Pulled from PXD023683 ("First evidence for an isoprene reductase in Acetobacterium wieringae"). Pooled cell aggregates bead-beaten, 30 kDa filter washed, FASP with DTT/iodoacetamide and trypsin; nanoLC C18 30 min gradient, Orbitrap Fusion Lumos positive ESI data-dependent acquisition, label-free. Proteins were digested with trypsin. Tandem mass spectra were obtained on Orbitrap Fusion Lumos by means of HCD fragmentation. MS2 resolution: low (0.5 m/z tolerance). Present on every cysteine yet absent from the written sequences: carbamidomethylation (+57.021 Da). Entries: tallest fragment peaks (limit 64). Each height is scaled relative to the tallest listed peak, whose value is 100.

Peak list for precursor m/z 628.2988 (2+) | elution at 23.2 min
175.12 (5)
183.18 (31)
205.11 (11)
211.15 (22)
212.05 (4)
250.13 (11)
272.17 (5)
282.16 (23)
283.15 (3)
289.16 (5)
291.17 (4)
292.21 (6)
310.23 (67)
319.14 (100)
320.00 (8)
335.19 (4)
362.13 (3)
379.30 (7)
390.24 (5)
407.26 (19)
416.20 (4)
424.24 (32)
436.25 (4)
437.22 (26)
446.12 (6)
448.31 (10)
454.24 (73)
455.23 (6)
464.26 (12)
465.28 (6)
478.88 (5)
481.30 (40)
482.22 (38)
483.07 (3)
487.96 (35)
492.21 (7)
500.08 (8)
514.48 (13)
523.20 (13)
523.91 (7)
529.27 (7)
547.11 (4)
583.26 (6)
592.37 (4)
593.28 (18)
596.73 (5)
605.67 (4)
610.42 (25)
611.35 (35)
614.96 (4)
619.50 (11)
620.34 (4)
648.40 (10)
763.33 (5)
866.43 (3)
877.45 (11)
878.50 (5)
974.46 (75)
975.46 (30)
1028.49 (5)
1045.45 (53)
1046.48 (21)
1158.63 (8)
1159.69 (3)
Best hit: PIAPNDTEENR - near certain
Precursor mass error: -0.8 ppm | Matched intensity: 39% | Bond coverage: 9 of 10 | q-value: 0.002 | Observed mass: 1254.583 Da
Assignments:
y1 175.12
a2 183.18
b2 211.15
y2-NH3 272.17
b3 282.16
y2 289.16
b4 379.30
y8++ 487.96
y9-H2O++ 514.48
y9++ 523.20
y4-H2O 529.27
y4 547.11
p-H2O++ 619.50
y5 648.40
y6 763.33
y7 877.45
y7 isotope 878.50
y8 974.46
y8 isotope 975.46
y9-NH3 1028.49
y9 1045.45
y9 isotope 1046.48
y10 1158.63
y10 isotope 1159.69